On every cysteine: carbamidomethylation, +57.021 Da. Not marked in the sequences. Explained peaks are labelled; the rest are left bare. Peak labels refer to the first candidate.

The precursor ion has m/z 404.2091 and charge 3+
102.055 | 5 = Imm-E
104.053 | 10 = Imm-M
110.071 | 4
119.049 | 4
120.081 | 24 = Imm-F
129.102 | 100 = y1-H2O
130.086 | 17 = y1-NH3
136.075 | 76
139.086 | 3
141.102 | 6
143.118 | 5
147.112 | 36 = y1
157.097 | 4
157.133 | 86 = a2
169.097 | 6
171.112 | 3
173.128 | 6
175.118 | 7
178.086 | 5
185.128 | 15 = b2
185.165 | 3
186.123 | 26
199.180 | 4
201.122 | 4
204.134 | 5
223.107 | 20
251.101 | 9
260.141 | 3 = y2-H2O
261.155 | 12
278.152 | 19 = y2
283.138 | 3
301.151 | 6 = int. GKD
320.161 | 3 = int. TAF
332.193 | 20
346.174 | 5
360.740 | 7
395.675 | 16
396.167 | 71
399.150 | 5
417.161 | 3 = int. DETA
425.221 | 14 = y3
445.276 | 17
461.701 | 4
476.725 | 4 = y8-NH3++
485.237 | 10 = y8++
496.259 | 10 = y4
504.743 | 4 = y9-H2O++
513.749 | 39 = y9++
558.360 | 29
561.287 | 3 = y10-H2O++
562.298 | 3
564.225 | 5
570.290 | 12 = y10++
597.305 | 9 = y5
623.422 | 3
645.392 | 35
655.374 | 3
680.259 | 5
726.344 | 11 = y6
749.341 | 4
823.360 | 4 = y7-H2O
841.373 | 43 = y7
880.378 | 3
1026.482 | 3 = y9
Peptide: ALGKDETAFMK
Estimated probability: 99%
Chemical formula: C53H87N13O17S
Theoretical neutral mass: 1209.6064 Da
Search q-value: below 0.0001
Order taken from the database: none
Another precursor seems to contribute: YSLLAGGK (2+, m/z 404.73): 204.134 -> y2 | 251.101 -> b2 | 261.155 -> y3 | 332.193 -> y4 | 445.276 -> y5 | 558.360 -> y6 | 645.392 -> y7

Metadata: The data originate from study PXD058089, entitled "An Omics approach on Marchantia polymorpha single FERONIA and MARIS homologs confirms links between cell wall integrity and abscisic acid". Sample from Marchantia polymorpha. Recorded for this sample: run type: fraction series; material: thallus with rhizoids; pooled conditions: Tak-1, Tak-2, Mpfer-1, Mpmri-1; extract: strong cation exchange fractionation; fraction: SCX fraction 8. The protease here was trypsin. The spectra come from Q Exactive Plus, and fragmentation was by HCD.